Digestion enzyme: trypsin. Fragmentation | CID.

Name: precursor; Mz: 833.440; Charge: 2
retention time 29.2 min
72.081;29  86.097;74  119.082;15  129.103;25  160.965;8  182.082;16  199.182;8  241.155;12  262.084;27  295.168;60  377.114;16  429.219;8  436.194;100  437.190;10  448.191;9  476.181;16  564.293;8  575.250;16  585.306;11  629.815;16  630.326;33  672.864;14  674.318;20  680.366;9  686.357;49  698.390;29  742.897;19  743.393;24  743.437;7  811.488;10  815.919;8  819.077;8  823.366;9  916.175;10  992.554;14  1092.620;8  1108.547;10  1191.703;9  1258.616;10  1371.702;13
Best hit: TC(cam)DVVVKLPDMILY [0.99]
Elemental formula: C75H124N16O22S2
Monoisotopic mass: 1664.8518 Da
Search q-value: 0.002
Termini: one end was not made by the enzyme
Residues the ladder does not order: T1-C2, K7-D10
Peak assignments:
182.082	y1
295.168	y2
992.554	y8
262.084	b2
377.114	b3
476.181	b4
575.250	b5
674.318	b6
564.293	b10²⁺
1258.616	b11
629.815	b11²⁺
1371.702	b12
686.357	b12²⁺
742.897	b13²⁺
72.081	imm V
86.097	imm L/I
743.393	b13²⁺ 13C